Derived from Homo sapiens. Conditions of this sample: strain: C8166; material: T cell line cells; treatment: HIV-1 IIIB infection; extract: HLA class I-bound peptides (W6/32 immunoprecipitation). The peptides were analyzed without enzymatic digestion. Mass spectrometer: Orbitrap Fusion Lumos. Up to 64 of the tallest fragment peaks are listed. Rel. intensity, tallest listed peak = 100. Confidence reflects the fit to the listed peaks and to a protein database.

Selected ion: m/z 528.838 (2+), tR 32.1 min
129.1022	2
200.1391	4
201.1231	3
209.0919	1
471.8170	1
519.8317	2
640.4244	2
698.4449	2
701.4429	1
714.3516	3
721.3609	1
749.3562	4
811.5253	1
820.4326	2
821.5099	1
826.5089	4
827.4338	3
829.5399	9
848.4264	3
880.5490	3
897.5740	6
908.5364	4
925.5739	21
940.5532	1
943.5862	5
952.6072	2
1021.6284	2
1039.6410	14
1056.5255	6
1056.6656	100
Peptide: NIKRKWVL
Match confidence: 99%
Modifications: none; Calculated monoisotopic mass: 1055.6604 Da; Backbone bonds with an ion: 6 of 7; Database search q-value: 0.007; Protein: THAP domain-containing protein 6 (THAP6, Q8TBB0); Observed mass: 1055.661 Da
Ions assigned: a2 200.14; y7(2+) 471.82; p-H2O(2+) 519.83; b5 640.42; y5 701.44; b6 826.51; y6 829.54; a7 897.57; b7-NH3 908.54; b7 925.57; p 1056.67